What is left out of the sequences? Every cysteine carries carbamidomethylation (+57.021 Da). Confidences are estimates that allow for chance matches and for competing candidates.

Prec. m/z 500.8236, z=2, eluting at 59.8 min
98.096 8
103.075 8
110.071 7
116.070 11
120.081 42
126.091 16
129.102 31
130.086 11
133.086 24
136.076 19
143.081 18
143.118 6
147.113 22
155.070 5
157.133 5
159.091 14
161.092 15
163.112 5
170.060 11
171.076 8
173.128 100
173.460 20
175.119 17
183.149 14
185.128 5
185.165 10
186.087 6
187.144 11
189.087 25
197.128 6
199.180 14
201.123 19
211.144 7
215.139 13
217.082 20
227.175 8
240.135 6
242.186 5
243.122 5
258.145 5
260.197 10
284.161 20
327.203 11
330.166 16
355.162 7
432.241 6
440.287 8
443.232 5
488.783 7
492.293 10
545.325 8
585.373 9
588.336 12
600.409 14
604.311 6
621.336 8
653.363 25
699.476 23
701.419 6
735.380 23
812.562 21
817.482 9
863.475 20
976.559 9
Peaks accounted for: y(1) at 147.11; y(2) at 260.20; y(5) at 600.41; y(6) at 699.48; y(7) at 812.56; b(2) at 189.09; y(1)-H2O at 129.10; y(1)-NH3 at 130.09; y(2)-H2O at 242.19; b(2)-H2O at 171.08; b(3)-H2O at 284.16; a(2) at 161.09
Interpretation: STLVNLILK
Certainty: 99%
Close rivals: n/a
Theoretical neutral mass: 999.6328 Da; Intensity explained: 23%; Backbone bonds with an ion: 5 of 8; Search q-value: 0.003; Order taken from the database: S1-T2, N5-I7

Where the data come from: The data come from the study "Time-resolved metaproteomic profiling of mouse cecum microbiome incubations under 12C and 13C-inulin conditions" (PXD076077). Cleavage enzyme: trypsin. Spectra were acquired by HCD fragmentation; the instrument was Orbitrap Fusion.